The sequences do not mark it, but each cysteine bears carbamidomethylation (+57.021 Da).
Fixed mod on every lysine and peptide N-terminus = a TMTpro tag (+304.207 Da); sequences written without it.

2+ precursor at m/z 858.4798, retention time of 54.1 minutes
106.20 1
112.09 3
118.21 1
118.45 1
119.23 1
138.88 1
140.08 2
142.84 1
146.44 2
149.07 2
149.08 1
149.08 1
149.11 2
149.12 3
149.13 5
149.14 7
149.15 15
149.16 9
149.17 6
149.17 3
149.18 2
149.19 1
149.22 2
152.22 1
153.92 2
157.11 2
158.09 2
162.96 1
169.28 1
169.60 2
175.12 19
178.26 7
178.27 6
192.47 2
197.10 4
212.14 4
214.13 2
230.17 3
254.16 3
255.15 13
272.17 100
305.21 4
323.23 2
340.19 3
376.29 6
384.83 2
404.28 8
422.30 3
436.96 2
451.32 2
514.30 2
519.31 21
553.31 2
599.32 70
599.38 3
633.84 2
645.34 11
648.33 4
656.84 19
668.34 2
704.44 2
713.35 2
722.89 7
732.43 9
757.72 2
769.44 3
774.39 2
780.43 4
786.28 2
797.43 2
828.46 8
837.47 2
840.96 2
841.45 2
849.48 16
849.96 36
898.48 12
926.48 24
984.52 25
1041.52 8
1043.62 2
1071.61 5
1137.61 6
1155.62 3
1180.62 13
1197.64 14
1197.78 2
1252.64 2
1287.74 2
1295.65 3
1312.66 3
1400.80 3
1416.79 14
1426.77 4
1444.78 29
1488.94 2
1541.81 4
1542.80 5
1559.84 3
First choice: VN[Deamidated]GRPLEMIEPR
Match confidence: 99%
Molecular formula: C68[13C]7H127N19[15N]2O22S | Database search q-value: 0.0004 | Protein match: Small ribosomal subunit protein uS9 (Rps16, P14131) | Location: 34-45 | Protein's organism: Mus musculus
Peak labels: 112.09 = imm(R-17) | 157.11 = y1-18 | 158.09 = y1-17 | 175.12 = y1 | 214.13 = internal GR | 254.16 = y2-18 | 255.15 = y2-17 | 272.17 = y2 | 305.21 = tag ion | 340.19 = internal PLE | 376.29 = a1 | 404.28 = b1 | 514.30 = y4 | 519.31 = b2 | 599.32 = y10^2 | 645.34 = y5 | 648.33 = y11-17^2 | 656.84 = y11^2 | 704.44 = a4 | 713.35 = internal PLEMIE | 722.89 = b10^2 | 732.43 = b4 | 774.39 = y6 | 849.48 = p-18^2 | 849.96 = p-17^2 | 984.52 = y8 | 1043.62 = a7 | 1071.61 = b7 | 1180.62 = y10-17 | 1197.64 = y10 | 1295.65 = y11-17 | 1312.66 = y11 | 1416.79 = a10 | 1426.77 = b10-18 | 1444.78 = b10

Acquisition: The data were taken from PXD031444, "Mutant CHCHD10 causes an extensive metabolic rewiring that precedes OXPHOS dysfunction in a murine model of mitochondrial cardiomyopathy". Species sampled: Mus musculus. Digestion of the proteins employed trypsin. Setup: Orbitrap Fusion Lumos, HCD.